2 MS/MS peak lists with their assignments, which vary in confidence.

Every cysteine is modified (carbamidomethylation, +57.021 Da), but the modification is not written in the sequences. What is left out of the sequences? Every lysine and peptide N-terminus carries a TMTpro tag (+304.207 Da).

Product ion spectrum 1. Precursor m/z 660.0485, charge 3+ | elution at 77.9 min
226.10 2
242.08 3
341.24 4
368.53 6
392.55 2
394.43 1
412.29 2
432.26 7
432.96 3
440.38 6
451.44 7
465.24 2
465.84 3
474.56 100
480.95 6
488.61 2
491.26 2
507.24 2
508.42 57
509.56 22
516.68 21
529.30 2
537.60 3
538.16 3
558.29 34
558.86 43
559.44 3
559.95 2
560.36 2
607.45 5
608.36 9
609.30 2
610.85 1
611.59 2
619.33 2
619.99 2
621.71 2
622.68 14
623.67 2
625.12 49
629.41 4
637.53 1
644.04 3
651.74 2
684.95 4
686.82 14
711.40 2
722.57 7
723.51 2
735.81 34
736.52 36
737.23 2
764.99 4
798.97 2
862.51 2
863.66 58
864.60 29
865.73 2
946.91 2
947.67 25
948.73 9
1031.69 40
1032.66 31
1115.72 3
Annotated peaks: y1 at 451.44, y2 at 508.42, y3 at 607.45, y4 at 722.57, y6 at 947.67, y6^2 at 474.56, y8 at 1115.72, y8^2 at 558.29, y9^2 at 622.68, b5 at 863.66, b6^2 at 480.95, b7 at 1031.69, b7^2 at 516.68, b10^2 at 686.82, b11^2 or y11-H2O^2 at 735.81, y2+i at 509.56, y4+i at 723.51, b5+i at 864.60, y6+i at 948.73, b7+i at 1032.66
Candidate sequences: {"SVMLQPAPQDVGK": "99%"}
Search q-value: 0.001

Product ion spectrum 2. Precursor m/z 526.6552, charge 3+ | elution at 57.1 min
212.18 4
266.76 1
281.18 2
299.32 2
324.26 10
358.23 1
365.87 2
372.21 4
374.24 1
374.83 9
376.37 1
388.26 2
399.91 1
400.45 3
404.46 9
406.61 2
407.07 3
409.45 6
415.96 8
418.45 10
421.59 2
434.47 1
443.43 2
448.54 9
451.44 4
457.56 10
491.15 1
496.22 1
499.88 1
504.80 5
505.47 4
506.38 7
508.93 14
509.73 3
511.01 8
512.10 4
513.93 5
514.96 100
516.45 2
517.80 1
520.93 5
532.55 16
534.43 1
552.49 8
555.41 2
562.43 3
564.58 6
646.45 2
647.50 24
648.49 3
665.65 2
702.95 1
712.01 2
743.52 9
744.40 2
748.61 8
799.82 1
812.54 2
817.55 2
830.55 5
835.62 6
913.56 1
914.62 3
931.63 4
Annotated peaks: y1 at 451.44, y3 at 647.50, y3^2 at 324.26, y4 at 748.61, y4^2 at 374.83, y5 at 835.62, y5^2 at 418.45, b1 at 404.46, b2 at 532.55, b4 at 743.52, b5 at 830.55, b5^2 at 415.96, b6 at 931.63, b8^2 at 564.58, y2-H2O at 516.45, y7-H2O^2 at 514.96, b6-NH3 at 914.62, b6-H2O^2 at 457.56, b7-H2O^2 at 513.93, b8-H2O^2 at 555.41, y3+i at 648.49, b4+i at 744.40
Candidate sequences: {"VQPNSTLT(-18.01)K": "55%", "VQPNST(-18.01)LTK": "30%", "another sequence or form": "15%"}

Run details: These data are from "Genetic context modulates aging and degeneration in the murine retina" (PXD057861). Sample: Mus musculus. The sample: material: retina; mixed conditions: nine mouse strains at 4, 12 and 18 months, both sexes, plus pooled carrier channel. The digest was prepared with trypsin. Run on Orbitrap Eclipse, fragmented with CID. Expect fragment mass errors of up to 0.5 m/z.